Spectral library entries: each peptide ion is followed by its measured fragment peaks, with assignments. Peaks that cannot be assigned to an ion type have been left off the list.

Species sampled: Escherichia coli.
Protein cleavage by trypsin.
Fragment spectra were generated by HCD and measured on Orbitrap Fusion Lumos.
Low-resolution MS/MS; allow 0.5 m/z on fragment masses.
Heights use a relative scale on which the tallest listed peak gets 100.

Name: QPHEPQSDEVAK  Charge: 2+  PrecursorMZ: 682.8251
110.20 18 immonium H
129.17 59 y1-H2O
147.18 47 y1
198.18 12 a2
200.18 13 y2-H2O
208.12 42 b2-H2O
218.18 57 y2
226.12 18 b2
317.29 16 y3
345.20 16 b3-H2O
346.12 49 b3-NH3
428.27 26 y4-H2O or y8-H2O++
446.23 27 y4
474.21 17 b4-H2O
475.18 54 b4-NH3
476.19 16 b4-NH3 iso1
561.26 15 y5 or a5
570.34 46 y10++
648.37 19 y6
673.63 48 precursor-H2O++
700.23 14 b6-NH3
873.40 100 y8
874.35 50 y8 iso1
902.37 17 b8-NH3
1002.46 19 y9
1030.42 20 b9-H2O
1031.40 31 b9-NH3
1032.38 13 b9-NH3 iso1
1130.45 13 b10-NH3
1139.54 16 y10
1140.51 12 y10 iso1
Probability correct: 99%

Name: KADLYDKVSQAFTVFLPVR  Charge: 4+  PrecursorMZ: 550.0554
120.17 100 immonium F
136.18 57 immonium Y
175.21 42 y1
274.23 12 y2
371.30 76 y3
372.29 23 y3 iso1
484.35 38 y4
573.30 34 b5-H2O
610.44 16 b11++
631.39 87 y5
632.42 26 y5 iso1
706.36 12 b6
730.43 18 y6
831.43 12 y7
Probability correct: 99%